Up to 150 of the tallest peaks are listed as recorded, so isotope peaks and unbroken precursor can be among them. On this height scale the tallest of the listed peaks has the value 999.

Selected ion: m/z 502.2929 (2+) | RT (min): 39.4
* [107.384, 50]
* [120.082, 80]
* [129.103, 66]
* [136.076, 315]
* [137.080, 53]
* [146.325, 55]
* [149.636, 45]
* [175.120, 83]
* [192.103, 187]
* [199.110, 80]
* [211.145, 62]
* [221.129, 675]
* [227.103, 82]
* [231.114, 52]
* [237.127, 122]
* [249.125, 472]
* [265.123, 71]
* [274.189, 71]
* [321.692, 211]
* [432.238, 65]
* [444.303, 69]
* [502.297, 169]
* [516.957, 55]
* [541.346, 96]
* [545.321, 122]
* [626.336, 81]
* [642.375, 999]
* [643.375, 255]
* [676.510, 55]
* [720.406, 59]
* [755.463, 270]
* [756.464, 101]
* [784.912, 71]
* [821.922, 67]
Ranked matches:
* TFLPLAWR | 0.99
Modified residues: none
Molecular formula: C50H74N12O10
Precursor mass error: +6.1 ppm
Cleavages seen: 5 of 7
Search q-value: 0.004
Peak labels:
175.120  y1+
432.238  y3+
545.321  y4+
642.375  y5+
321.692  y5++
755.463  y6+
249.125  b2+
231.114  b2-H2O+
221.129  a2+
211.145  int LP
120.082  immonium F
643.375  y5+ iso1
756.464  y6+ iso1

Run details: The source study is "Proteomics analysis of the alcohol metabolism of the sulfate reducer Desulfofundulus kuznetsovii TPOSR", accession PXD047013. Material from Desulfofundulus sp. TPOSR was analysed. Recorded for this sample: strain: TPOSR (DSM 110707); genome: GCF_011393055.1; material: cells; treatment: lactate (20 mM) as electron donor; time: mid-exponential phase. Protein digestion was performed with trypsin. The spectra come from Orbitrap Exploris 480, and fragmentation was by HCD.